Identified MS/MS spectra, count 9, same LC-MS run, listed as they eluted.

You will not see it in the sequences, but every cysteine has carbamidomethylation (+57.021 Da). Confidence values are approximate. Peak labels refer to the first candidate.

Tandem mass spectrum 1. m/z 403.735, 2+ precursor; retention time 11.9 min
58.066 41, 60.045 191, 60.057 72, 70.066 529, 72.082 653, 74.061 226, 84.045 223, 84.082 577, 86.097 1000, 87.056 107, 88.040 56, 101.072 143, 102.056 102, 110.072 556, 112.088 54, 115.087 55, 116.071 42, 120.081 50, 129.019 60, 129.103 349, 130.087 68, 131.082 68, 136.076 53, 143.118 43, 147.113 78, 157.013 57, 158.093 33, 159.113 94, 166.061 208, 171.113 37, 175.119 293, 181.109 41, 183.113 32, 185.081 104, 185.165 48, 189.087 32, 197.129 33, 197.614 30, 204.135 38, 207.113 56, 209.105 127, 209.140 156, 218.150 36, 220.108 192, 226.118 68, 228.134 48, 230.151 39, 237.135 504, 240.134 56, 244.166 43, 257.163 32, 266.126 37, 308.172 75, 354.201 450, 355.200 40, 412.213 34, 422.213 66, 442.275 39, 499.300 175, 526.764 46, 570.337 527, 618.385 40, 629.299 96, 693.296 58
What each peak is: {"y(1) +R": 175.12, "y(4) +PAV": 442.28, "y(5) +G": 499.30, "y(6) +A": 570.34, "y(7)^2 +H": 354.20, "b(2) +VH": 237.14, "b(3) +A": 308.17, "y(1)-NH3": 158.09, "y(2)-NH3": 257.16, "a(2)": 209.14, "AV-CO internal": 143.12, "AV internal": 171.11, "HA-CO internal": 181.11, "HA internal": 209.11, "AGP internal": 226.12, "HAG internal": 266.13, "immonium P": 70.07, "immonium V": 72.08, "immonium H": 110.07, "immonium R-NH3": 112.09}
Suggested sequence: VHAGPAVR
Conf.: 99%

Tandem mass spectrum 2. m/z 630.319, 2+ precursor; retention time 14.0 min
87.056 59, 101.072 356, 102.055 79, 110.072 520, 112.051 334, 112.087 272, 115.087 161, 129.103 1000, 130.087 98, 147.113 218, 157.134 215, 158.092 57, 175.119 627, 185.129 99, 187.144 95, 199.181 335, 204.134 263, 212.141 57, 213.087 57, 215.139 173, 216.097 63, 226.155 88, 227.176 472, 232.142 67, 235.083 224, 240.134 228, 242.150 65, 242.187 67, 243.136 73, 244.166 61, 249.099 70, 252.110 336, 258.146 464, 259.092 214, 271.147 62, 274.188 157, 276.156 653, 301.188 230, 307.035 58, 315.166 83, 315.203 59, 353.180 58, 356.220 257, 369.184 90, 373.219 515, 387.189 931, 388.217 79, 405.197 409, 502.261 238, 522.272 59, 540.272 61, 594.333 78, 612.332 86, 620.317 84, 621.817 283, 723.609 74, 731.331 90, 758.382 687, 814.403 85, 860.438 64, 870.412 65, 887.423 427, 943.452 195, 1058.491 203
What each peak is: {"y(1) +R": 175.12, "y(3) +PT": 373.22, "y(4) +E": 502.26, "y(6) +ND": 731.33, "b(2) +AL": 185.13, "b(7)": 758.38, "b(8) +E": 887.42, "y(1)-NH3": 158.09, "y(9)-NH3": 1058.49, "a(2)": 157.13, "a(3)": 244.17, "immonium N": 87.06, "immonium E": 102.06, "immonium R-NH3": 112.09}
Suggested sequence: ALSTRNDEPTR
Conf.: 95%

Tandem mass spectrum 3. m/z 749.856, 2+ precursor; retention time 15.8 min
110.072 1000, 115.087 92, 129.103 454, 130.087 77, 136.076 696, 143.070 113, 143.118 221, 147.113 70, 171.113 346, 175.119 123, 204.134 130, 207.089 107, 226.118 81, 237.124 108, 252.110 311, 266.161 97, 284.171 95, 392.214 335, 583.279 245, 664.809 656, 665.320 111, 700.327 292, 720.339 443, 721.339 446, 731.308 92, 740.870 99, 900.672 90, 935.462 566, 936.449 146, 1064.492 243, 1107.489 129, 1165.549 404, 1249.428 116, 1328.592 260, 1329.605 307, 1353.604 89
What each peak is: {"y(1) +K": 147.11, "y(2) +G": 204.13, "y(4) +TS": 392.21, "y(11)": 1064.49, "y(12) +T": 1165.55, "y(12)^2": 583.28, "y(13) +Y": 1328.59, "y(13)^2": 664.81, "y(14)^2 +A": 700.33, "b(2) +VA": 171.11, "b(9)": 935.46, "b(11) +GD": 1107.49, "y(1)-H2O": 129.10, "y(1)-NH3": 130.09, "a(2)": 143.12, "immonium Y": 136.08, "y(13) isotope": 1329.61}
Suggested sequence: VAYTEGSARGDTSGK
Conf.: 99%

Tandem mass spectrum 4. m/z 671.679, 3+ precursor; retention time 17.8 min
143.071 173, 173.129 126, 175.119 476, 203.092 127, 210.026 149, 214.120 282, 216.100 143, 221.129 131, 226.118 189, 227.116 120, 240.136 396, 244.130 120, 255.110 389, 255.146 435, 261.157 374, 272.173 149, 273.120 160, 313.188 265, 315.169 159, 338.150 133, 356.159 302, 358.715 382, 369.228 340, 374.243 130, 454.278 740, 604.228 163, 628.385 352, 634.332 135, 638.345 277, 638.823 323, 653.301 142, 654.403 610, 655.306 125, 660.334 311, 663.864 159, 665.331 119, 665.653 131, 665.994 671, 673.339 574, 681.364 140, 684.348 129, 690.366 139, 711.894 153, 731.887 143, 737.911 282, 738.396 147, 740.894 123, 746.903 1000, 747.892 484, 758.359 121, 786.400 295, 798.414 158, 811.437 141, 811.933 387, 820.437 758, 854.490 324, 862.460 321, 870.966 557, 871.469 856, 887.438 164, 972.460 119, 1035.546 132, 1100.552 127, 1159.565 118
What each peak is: {"y(2) +NK": 261.16, "y(3) +L": 374.24, "y(7)": 854.49, "y(13)^2": 746.90, "y(14)^2 +F": 820.44, "y(15)^2 +T": 870.97, "b(4)": 273.12, "b(12)": 1159.57, "y(2)-NH3": 244.13, "y(13)-H2O^2": 737.91, "y(13)-NH3^2": 738.40, "y(14)-H2O^2": 811.44, "y(14)-NH3^2": 811.93, "y(15)-NH3^2": 862.46, "b(4)-H2O": 255.11, "b(5)-H2O": 356.16, "GGT internal": 216.10, "y(15)^2 isotope": 871.47}
Suggested sequence: GGGTTFAARPQDHSQKLNK
Conf.: 90%

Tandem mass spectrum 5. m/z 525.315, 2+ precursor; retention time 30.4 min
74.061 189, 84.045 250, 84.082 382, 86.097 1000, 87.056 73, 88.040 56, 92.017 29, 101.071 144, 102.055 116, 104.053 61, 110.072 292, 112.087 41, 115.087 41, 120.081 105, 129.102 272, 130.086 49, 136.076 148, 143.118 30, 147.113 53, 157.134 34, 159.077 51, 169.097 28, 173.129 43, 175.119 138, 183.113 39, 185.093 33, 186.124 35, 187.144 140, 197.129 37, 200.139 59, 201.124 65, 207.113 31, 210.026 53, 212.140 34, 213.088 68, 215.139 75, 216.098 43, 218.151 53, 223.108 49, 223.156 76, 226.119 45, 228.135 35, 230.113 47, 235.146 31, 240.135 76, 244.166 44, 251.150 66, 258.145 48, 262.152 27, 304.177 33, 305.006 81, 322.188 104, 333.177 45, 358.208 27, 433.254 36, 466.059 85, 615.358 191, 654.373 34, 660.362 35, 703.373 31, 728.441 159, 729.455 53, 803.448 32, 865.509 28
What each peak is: {"y(1) +R": 175.12, "y(6)": 615.36, "y(7) +L": 728.44, "y(8) +H": 865.51, "y(8)^2": 433.25, "b(3) +ALH": 322.19, "b(3)-H2O": 304.18, "a(2)": 157.13, "immonium Q-NH3": 84.05, "immonium L/I": 86.10, "immonium Q": 101.07, "immonium H": 110.07, "immonium R-NH3": 112.09}
Suggested sequence: ALHLGAQAIR
Conf.: 90%

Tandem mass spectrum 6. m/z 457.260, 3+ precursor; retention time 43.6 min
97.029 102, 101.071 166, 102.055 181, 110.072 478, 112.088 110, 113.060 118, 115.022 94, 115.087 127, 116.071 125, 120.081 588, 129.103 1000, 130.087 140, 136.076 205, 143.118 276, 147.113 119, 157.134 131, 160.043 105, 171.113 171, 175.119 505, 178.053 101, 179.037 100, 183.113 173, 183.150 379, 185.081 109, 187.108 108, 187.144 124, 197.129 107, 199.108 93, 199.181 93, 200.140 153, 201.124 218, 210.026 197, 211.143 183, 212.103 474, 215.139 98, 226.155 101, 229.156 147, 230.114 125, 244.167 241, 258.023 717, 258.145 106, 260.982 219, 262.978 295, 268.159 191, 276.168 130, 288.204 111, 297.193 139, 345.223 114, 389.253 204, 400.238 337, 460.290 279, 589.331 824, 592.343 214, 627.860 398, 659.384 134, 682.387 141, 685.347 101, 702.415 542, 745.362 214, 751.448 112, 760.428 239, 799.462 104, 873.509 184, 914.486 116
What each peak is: {"y(1) +R": 175.12, "y(5)": 659.38, "y(6) +T": 760.43, "y(7) +L": 873.51, "b(2) +GL": 171.11, "y(3)-NH3^2": 200.14, "b(6)-H2O": 592.34, "b(11)-H2O^2": 589.33, "a(2)": 143.12, "immonium Q": 101.07, "immonium R-NH3": 112.09}
Suggested sequence: GLPTQLTDQLKR
Conf.: 90%

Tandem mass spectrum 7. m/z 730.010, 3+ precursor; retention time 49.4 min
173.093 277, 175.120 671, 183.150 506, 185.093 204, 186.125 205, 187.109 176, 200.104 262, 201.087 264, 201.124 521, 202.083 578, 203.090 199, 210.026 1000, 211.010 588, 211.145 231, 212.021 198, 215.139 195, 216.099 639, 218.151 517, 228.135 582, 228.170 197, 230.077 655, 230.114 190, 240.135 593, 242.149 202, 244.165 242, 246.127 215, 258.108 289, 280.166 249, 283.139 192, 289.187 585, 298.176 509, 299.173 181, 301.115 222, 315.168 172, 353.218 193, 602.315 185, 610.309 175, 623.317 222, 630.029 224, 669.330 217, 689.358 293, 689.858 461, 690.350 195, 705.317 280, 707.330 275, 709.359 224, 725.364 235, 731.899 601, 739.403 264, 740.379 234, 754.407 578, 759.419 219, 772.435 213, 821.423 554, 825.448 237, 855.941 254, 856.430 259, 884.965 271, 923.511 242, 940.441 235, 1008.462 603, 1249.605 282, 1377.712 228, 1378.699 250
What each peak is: {"y(2) +AK": 218.15, "y(3) +A": 289.19, "y(9)": 1008.46, "y(11) +LQ": 1249.61, "y(12) +K": 1377.71, "y(12)^2": 689.36, "y(15)^2 +AYV": 855.94, "b(2) +ND": 230.08, "y(2)-NH3": 201.12, "a(2)": 202.08, "ADA internal": 258.11, "y(12)^2 isotope": 689.86}
Suggested sequence: NDM[Oxidation]TAYVKLQEQEFADAAK
Conf.: 90%

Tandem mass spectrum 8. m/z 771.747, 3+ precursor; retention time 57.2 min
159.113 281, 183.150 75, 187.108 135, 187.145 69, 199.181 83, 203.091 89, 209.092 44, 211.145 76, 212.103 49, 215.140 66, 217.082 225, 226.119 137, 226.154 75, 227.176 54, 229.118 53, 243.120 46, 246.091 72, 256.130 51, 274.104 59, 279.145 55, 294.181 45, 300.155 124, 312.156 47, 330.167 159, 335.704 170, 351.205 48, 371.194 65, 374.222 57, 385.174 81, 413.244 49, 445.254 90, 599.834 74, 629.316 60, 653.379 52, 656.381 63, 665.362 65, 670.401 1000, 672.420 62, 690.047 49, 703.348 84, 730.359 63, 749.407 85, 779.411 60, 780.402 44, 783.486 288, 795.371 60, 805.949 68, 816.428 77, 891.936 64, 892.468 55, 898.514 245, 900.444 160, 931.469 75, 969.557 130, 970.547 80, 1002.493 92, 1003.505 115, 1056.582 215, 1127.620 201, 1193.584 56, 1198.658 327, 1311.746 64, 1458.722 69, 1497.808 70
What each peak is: {"y(5)": 445.25, "y(7) +PK": 670.40, "y(7)^2": 335.70, "y(8) +I": 783.49, "y(9) +D": 898.51, "y(10) +A": 969.56, "y(11) +S": 1056.58, "y(12) +A": 1127.62, "y(13) +A": 1198.66, "y(13)^2": 599.83, "y(14) +I": 1311.75, "y(14)^2": 656.38, "y(16) +DA": 1497.81, "y(16)^2": 749.41, "y(17)^2 +I": 805.95, "b(2) +MN": 246.09, "b(6)": 703.35, "b(7) +I": 816.43, "b(8) +D": 931.47, "b(9) +A": 1002.49, "y(7)-NH3": 653.38, "IP-CO internal": 183.15, "LI-CO internal": 199.18, "IP internal": 211.15, "SE internal": 217.08, "PK internal": 226.15, "LI internal": 227.18, "ID internal": 229.12, "SAD internal": 274.10, "IDA internal": 300.16, "SEL-H2O internal": 312.16, "SEL internal": 330.17, "DAIA internal": 371.19, "LIDA internal": 413.24}
Suggested sequence: MNKSELIDAIAASADIPKAAAGR
Conf.: 99%

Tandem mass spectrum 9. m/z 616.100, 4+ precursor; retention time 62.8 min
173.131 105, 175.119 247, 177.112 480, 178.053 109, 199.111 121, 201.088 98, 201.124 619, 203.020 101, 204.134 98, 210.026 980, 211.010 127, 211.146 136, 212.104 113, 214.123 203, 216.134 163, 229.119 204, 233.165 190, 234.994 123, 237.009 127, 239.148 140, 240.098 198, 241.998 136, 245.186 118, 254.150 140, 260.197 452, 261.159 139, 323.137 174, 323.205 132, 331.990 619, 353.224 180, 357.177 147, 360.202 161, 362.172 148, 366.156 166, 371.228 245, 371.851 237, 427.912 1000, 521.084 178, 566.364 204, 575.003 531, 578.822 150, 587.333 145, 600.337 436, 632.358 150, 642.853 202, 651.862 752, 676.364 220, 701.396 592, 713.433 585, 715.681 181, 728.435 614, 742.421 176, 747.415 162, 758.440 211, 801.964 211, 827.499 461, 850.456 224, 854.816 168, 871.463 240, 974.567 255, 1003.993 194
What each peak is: {"y(2) +IK": 260.20, "y(5) +NPE": 600.34, "y(6) +K": 728.44, "y(7) +V": 827.50, "y(8) +F": 974.57, "y(10)^2 +QA": 587.33, "y(11)^2 +E": 651.86, "y(12)^2 +V": 701.40, "b(2) +IS": 201.12, "y(3)-H2O": 371.23, "y(10)-NH3^2": 578.82, "y(11)-H2O^2": 642.85, "a(2)": 173.13, "VEQ internal": 357.18}
Suggested sequence: ISKFLAEASLVEQAFVKNPEIK
Conf.: 90%

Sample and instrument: Digested with trypsin. Mass spectrometer: Q Exactive HF. Fragmentation method: HCD.